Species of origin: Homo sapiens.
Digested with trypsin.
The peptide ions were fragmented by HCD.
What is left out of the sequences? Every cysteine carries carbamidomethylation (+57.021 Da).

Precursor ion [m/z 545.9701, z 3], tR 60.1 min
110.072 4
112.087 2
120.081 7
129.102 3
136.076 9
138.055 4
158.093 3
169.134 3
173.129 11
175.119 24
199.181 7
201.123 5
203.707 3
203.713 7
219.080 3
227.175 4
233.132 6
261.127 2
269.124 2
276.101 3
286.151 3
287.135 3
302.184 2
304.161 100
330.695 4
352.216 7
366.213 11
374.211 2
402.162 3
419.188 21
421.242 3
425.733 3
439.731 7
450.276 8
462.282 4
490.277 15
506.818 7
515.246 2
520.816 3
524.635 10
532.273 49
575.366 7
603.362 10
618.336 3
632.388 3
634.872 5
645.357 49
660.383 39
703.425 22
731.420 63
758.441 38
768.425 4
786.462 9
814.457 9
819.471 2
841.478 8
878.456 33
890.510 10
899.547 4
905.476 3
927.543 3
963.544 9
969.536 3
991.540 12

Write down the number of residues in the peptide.
Residue count: 14.

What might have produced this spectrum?
RIGYLGAM[+15.9949]LLLDER (99%)

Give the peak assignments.
- 304.161: y2+
- 731.420: b7+
- 645.357: y5+
- 532.273: y4+
- 660.383: b6+
- 758.441: y6+
- 878.456: b8+
- 175.119: y1+
- 703.425: a7+
- 419.188: y3+
- 490.277: b4+
- 991.540: b9+
- 366.213: b7++
- 524.635: precursor-CH4SO+++
- 603.362: b5+
- 814.457: b8-CH4SO+
- 136.076: immonium Y
- 963.544: a9+
- 841.478: y7-CH4SO+
- 199.181: internal LL-CO
- 439.731: b8++
- 575.366: a5+
- 233.132: internal M[+15.9949]L-CO
- 330.695: b6++
- 227.175: internal LL
- 462.282: a4+
- 632.388: a6+
- 287.135: y2-NH3+
- 286.151: y2-H2O+
- 905.476: y7+
- 969.536: y9-CH4SO+
- 927.543: b9-CH4SO+
- 402.162: y3-NH3+
- 158.093: y1-NH3+
- 219.080: internal AM[+15.9949]
- 276.101: internal GAM[+15.9949]
- 302.184: b5++
- 515.246: y4-NH3+
- 374.211: internal M[+15.9949]LL
- 261.127: internal M[+15.9949]L
- 112.087: immonium R-NH3